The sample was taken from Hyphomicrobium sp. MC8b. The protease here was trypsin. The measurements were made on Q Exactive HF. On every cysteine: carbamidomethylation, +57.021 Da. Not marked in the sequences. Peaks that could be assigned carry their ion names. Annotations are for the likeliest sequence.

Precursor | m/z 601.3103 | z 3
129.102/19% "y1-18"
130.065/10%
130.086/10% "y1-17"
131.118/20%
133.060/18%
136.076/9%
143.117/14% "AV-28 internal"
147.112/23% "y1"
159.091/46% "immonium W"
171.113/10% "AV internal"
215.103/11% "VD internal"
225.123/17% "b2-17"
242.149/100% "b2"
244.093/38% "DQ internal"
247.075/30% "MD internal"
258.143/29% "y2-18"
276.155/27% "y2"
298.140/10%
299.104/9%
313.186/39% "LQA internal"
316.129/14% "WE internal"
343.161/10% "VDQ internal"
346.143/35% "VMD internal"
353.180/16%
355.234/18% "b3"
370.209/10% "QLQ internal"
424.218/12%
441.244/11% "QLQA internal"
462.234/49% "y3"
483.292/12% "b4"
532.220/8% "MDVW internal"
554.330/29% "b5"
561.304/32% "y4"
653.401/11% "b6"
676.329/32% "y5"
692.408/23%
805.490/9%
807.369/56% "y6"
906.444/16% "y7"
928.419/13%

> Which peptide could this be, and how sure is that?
{"LQLQAVDQVMDVWEK": "confident"}

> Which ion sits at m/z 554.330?
m/z 554.330 = b5; the first 5 residues (LQLQA), charge 1+.

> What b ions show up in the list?
b2, b3, b4, b5 and b6.